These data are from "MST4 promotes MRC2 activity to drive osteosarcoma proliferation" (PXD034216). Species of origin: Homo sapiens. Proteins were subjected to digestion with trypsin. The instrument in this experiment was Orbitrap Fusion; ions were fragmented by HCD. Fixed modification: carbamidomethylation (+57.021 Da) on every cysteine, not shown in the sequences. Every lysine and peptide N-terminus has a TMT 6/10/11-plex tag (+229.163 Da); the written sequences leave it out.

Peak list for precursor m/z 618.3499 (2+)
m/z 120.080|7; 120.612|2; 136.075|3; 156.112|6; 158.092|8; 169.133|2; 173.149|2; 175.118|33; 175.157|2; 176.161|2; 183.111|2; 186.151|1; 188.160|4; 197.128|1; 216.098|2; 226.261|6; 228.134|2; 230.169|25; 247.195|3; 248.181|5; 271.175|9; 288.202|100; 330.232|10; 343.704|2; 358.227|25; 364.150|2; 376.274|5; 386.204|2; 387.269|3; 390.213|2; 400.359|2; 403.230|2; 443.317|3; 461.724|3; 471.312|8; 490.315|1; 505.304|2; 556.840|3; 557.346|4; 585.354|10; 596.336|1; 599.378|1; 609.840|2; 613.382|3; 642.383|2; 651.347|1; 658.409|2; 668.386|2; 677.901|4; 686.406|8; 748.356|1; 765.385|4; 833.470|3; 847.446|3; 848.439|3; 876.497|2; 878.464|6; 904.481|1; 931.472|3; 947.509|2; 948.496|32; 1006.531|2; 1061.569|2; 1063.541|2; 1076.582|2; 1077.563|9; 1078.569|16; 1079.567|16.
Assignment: QINTFDLR - high, 99%
PTMs: only the fixed ones
Precursor error: -1.6 ppm
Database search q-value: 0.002
Protein match: Lysosome-associated membrane glycoprotein 2 (LAMP2, P13473)
Protein's organism: Homo sapiens
Observed mass: 1234.685 Da
Order not fixed by the main ion series: none
Fragment assignments: Imm-F at 120.080; y1-17 at 158.092; y1 at 175.118; NT internal at 216.098; IN internal at 228.134; intact tag at 230.169; y2-17 at 271.175; y2 at 288.202; a1 at 330.232; b1 at 358.227; TFD internal at 364.150; y3-17 at 386.204; y3 at 403.230; a2 at 443.317; b2 at 471.312; b3 at 585.354; precursor-17^2+ at 609.840; y5 at 651.347; a4 at 658.409; b4-18 at 668.386; b4 at 686.406; y6-17 at 748.356; y6 at 765.385; b5 at 833.470; y7 at 878.464; b6-17 at 931.472; b6 at 948.496